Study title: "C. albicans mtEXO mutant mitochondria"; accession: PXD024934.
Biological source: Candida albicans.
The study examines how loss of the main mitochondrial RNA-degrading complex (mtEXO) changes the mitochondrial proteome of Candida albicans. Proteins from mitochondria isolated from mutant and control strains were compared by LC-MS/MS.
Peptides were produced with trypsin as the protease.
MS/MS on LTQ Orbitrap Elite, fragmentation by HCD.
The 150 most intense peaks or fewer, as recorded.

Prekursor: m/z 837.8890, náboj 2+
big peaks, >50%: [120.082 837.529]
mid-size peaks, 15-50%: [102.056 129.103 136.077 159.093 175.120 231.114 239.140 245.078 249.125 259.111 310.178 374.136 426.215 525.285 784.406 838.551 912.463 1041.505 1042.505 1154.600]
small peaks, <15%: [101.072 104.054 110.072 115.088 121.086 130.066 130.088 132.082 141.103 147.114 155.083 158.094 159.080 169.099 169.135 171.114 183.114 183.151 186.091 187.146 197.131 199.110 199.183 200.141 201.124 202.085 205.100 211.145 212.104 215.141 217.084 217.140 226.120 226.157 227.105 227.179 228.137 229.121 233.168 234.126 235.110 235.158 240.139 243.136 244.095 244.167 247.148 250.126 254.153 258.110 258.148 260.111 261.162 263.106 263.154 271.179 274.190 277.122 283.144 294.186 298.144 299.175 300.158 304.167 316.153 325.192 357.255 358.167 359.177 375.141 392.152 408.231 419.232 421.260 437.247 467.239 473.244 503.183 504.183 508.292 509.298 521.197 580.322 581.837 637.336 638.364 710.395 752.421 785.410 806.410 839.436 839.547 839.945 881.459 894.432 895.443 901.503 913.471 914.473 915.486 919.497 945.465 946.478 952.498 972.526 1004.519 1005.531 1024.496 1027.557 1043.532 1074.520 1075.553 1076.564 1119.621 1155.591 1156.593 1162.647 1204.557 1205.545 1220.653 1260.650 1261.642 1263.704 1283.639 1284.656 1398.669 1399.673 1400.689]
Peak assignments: 120.082 -> imm F, 1041.505 -> y8, 175.120 -> y1, 249.125 -> a2, 912.463 -> y7, 1042.505 -> y8 isotope, 102.056 -> a1, 784.406 -> y6, 374.136 -> b3-H2O, 259.111 -> b2-H2O, 1154.600 -> y9, 508.292 -> y4, 1398.669 -> y11, 913.471 -> y7 isotope, 637.336 -> y5, 1399.673 -> y11 isotope, 785.410 -> y6 isotope, 914.473 -> y7 2nd isotope, 503.183 -> b4-H2O, 101.072 -> imm Q, 1283.639 -> y10, 277.122 -> b2, 358.167 -> int DEL, 392.152 -> b3, 1024.496 -> y8-NH3, 250.126 -> a2 isotope, 375.141 -> b3-H2O isotope, 521.197 -> b4, 274.190 -> y2, 121.086 -> imm F isotope, 509.298 -> y4 isotope, 158.094 -> y1-NH3, 504.183 -> b4-H2O isotope, 421.260 -> y3
Call: EFDELEQFESFVR
ID confidence: very high
PTMs: none; Elemental formula: C76H107N17O26; Precursor error: +3.7 ppm; Cleavages seen: 11 of 12; Taxon: Candida albicans; Neutral mass: 1673.763 Da; Order taken from the database: E1-F2